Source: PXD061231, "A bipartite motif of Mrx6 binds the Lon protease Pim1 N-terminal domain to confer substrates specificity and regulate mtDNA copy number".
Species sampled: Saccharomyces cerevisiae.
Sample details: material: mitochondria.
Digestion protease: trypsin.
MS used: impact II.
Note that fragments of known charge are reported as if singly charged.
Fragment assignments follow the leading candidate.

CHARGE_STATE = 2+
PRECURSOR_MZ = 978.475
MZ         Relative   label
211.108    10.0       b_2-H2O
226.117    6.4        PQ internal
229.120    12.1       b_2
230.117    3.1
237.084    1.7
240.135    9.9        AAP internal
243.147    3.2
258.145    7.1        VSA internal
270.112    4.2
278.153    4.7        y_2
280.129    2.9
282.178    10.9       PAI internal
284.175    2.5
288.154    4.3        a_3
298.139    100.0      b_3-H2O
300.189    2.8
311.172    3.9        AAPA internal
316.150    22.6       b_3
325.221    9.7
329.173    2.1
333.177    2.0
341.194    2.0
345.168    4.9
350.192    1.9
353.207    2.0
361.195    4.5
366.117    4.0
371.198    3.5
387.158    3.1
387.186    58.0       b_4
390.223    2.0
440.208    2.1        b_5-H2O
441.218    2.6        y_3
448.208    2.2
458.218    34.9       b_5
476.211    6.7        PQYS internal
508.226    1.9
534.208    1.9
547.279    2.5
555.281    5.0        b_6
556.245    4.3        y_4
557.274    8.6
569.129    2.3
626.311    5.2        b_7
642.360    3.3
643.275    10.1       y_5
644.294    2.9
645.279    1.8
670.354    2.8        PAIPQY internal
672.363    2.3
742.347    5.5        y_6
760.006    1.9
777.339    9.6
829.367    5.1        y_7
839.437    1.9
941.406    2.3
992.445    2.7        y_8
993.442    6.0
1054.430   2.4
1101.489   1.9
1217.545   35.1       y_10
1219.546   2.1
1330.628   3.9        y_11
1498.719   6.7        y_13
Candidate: [Acetyl]-SVSAAPAIPQYSVSDYMK (0.99)
Monoisotopic mass: 1954.9346 Da
Share of listed intensity explained: 76%
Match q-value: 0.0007
Source protein: Mitochondrial phosphate carrier protein (MIR1, P23641)
Location: 2-19
Order not shown by the fragments: S1-V2, P9-Q10, M17-K18